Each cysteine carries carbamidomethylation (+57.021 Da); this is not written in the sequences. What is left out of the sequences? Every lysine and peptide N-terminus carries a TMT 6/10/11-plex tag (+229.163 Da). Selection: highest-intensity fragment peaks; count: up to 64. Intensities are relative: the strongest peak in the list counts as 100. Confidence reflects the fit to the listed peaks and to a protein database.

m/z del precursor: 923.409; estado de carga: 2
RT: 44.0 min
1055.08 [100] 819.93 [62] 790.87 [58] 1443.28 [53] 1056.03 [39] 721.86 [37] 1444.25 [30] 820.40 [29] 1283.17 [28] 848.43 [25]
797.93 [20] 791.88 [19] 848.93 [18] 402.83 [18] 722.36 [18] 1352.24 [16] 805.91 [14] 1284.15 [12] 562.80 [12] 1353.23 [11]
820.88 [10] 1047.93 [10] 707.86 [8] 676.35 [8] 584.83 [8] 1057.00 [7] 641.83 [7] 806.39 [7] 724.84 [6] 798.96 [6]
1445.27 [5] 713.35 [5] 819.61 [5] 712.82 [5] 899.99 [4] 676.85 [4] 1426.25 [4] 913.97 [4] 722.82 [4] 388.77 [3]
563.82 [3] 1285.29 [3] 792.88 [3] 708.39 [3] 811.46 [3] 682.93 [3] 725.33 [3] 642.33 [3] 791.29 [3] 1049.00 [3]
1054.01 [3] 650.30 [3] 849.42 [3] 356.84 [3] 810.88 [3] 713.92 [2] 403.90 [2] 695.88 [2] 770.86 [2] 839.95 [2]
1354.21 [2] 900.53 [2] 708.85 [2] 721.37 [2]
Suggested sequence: HSQTDQEPMCPVGM
Chance of being right: 0.99
Chemical formula: C72[13C]4H121N20[15N]O26S3 | Intensity explained: 66% | Backbone bonds with an ion: 7 of 13 | Protein: Collagen alpha-2(IV) chain (COL4A2, P08572) | Protein's organism: Homo sapiens | Measured neutral mass: 1844.803 Da | Specificity: one end was not made by the enzyme | Order taken from the database: H1-T4, Q6-E7, P8-M9, P11-V12
Labelled peaks: [(402.83, "y4"), (562.80, "y5"), (790.87, "y7"), (1047.93, "y9"), (682.93, "b4"), (797.93, "b5"), (1055.08, "b7"), (1283.17, "b9"), (1443.28, "b10"), (721.86, "b10++"), (819.93, "b12++"), (848.43, "b13++"), (676.85, "y6-NH3"), (1426.25, "b10-NH3"), (403.90, "y4 isotope"), (563.82, "y5 isotope"), (798.96, "b5 isotope"), (1049.00, "y9 isotope"), (1056.03, "b7 isotope"), (1284.15, "b9 isotope"), (1444.25, "b10 isotope")]

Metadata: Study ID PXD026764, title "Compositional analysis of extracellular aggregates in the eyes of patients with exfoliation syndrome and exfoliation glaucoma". Taxonomy: Homo sapiens. Experimental condition: material: lens capsule; fraction: 17% acetonitrile elution step. The sample was digested using trypsin. Instrument = Orbitrap Fusion; fragmentation = CID. Fragments were measured at unit resolution, so match them within 0.5 m/z.